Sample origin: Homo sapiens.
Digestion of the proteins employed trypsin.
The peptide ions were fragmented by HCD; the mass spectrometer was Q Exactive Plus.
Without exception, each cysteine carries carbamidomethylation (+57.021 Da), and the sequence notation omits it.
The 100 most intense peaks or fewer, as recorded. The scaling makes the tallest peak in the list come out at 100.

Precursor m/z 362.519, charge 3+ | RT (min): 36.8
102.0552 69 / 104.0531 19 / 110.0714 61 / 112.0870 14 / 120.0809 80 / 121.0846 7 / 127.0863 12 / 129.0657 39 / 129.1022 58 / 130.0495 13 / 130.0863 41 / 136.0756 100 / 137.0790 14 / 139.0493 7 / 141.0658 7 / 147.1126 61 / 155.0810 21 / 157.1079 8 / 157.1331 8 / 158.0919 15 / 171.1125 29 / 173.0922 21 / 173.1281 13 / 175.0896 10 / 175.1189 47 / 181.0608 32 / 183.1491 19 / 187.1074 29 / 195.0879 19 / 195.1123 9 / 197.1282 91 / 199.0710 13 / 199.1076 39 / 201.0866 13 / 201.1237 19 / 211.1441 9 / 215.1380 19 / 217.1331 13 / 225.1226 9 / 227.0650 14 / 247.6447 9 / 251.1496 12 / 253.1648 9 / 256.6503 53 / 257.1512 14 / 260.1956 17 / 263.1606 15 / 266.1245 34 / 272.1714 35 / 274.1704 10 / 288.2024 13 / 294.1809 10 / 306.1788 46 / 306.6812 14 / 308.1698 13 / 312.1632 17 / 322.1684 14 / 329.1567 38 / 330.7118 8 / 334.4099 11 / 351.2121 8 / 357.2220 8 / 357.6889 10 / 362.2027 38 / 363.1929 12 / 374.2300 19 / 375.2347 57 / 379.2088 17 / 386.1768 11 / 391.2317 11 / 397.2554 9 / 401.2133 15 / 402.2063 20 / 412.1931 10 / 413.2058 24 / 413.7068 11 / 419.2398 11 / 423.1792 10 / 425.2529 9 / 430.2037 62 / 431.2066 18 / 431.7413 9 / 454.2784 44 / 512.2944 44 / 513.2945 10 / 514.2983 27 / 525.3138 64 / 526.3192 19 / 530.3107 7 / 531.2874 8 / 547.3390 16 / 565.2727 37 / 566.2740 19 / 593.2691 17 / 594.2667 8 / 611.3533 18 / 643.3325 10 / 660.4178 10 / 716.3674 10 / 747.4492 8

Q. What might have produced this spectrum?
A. EIEAMHSLR
Certainty: almost certain

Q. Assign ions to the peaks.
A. 175.12 (y1+), 288.20 (y2+), 375.23 (y3+), 512.29 (y4+), 256.65 (y4++), 643.33 (y5+), 322.17 (y5++), 357.69 (y6++), 157.11 (y1-H2O+), 158.09 (y1-NH3+), 357.22 (y3-H2O+), 247.64 (y4-H2O++), 413.21 (y7-H2O++), 225.12 (b2-H2O+), 102.06 (a1+), 215.14 (a2+), 104.05 (immonium M), 110.07 (immonium H), 112.09 (immonium R-NH3), 257.15 (y4++ M+1), 413.71 (y7-H2O++ M+1), 513.29 (y4+ M+1)

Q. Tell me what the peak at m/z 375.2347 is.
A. The ion y3+ accounts for m/z 375.2347: the last 3 residues (SLR), charge 1+.

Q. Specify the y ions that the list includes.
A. y1, y2, y3, y4, y5 and y6.

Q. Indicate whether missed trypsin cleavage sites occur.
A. Count: 0.

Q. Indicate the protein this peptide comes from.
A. Lysine-specific demethylase 5A (KDM5A, P29375), residues 1137 to 1145.